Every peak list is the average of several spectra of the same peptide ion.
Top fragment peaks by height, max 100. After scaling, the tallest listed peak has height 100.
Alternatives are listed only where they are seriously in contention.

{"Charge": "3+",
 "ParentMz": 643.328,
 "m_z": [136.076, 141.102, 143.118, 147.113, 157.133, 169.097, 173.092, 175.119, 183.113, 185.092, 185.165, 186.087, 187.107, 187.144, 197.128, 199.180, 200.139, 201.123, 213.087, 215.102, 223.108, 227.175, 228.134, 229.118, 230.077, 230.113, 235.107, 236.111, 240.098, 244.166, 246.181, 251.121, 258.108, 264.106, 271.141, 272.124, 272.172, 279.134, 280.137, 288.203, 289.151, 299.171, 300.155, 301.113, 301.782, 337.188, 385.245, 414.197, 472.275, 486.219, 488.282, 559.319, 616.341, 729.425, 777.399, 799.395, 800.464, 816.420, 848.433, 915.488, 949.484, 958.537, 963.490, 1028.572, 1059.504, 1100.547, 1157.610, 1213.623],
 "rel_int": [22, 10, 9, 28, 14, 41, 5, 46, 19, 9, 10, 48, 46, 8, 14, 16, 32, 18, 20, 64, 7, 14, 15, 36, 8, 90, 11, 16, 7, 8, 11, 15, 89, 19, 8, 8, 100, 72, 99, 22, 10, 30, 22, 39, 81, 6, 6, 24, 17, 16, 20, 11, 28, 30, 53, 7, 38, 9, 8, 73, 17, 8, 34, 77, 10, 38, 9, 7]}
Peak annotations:
147.113  y1+
246.181  y2+
559.319  y5+
816.420  y7+
963.490  y8+
1100.547  y9+
1213.623  y10+
215.102  b2+
272.124  b3+
799.395  y7-NH3+
848.433  y15-H2O++
187.107  a2+
Top candidate: VDGQLMALHFQEGQQVK
Assignment confidence: 90%
Could also be: none
Modified residues: none
Chemical formula: C84H134N24O26S
Calculated monoisotopic mass: 1926.9622 Da
Cleavages seen: 9 of 16
Residues whose order the peaks leave open: V1-D2, Q4-A7, Q11-E12, G13-Q15

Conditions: Source species: Escherichia coli. Fragmentation type: HCD.